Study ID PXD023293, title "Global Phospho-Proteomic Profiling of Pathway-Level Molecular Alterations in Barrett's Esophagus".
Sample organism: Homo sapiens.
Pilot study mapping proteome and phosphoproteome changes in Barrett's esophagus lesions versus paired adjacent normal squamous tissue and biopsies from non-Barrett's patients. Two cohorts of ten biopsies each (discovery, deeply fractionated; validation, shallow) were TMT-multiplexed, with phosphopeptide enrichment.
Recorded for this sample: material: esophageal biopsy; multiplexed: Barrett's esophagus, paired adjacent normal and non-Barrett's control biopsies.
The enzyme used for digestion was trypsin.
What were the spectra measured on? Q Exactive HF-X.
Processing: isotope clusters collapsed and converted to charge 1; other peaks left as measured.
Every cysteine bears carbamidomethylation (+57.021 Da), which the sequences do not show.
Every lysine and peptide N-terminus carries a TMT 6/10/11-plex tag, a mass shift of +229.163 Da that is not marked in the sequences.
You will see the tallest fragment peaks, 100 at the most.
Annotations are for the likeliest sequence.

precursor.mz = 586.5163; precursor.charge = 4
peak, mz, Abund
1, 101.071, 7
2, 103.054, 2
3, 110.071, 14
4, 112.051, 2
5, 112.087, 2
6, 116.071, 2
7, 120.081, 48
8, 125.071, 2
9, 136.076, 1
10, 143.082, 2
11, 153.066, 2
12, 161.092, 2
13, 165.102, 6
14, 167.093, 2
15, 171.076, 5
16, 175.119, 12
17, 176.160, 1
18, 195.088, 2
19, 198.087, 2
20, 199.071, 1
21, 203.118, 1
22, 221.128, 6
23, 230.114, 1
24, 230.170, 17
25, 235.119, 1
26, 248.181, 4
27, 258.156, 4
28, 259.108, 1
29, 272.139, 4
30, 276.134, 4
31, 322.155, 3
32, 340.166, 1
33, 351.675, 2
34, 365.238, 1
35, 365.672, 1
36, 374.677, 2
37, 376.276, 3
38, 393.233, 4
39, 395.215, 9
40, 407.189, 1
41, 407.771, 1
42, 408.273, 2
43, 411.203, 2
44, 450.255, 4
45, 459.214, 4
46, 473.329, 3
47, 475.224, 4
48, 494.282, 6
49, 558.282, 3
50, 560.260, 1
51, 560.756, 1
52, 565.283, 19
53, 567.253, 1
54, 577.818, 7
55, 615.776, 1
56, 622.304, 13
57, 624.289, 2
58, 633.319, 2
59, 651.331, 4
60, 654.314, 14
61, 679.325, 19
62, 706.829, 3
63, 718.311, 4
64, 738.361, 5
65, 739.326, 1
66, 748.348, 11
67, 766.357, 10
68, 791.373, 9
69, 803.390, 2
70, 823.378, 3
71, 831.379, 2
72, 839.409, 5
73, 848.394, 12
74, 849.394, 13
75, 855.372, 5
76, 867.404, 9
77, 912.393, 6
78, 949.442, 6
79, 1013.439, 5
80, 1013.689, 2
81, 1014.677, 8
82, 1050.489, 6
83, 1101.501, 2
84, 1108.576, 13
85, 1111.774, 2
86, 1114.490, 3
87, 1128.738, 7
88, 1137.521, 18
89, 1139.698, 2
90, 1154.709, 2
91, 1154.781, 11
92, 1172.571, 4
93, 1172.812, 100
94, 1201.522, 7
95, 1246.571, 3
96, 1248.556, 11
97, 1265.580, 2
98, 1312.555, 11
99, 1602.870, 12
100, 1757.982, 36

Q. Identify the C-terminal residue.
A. Residue: arginine (R).

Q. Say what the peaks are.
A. {"y(1)": 175.119, "y(2)": 322.155, "y(3)": 459.214, "y(4)": 558.282, "y(5)": 718.311, "y(6)": 855.372, "y(7)": 912.393, "y(8)": 1013.439, "y(9)": 1114.490, "y(10)": 1201.522, "b(1)": 393.233, "b(2)": 450.255, "b(3)": 565.283, "b(4)": 622.304, "b(5)": 679.325, "b(6)": 766.357, "b(7)": 867.404, "y(2)-CH4SO": 258.156, "y(2)-NH3^2+": 153.066, "y(3)-CH4SO": 395.215, "y(4)-CH4SO": 494.282, "y(5)-CH4SO": 654.314, "y(6)-CH4SO": 791.373, "y(7)-CH4SO": 848.394, "y(8)-CH4SO": 949.442, "y(9)-CH4SO": 1050.489, "y(10)-CH4SO": 1137.521, "y(11)-CH4SO": 1265.580, "y(11)-NH3": 1312.555, "b(6)-H2O": 748.348, "b(7)-H2O": 849.394, "a(1)": 365.238, "a(5)": 651.331, "a(6)": 738.361, "a(7)": 839.409, "Imm-Q": 101.071, "Imm-H": 110.071, "Imm-R-NH3": 112.087, "Imm-F": 120.081, "Imm-Y": 136.076, "whole tag": 230.170}

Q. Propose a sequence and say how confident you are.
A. YGDGGSTFQSTTGHCVHM[+15.9949]R
Estimated confidence: 0.99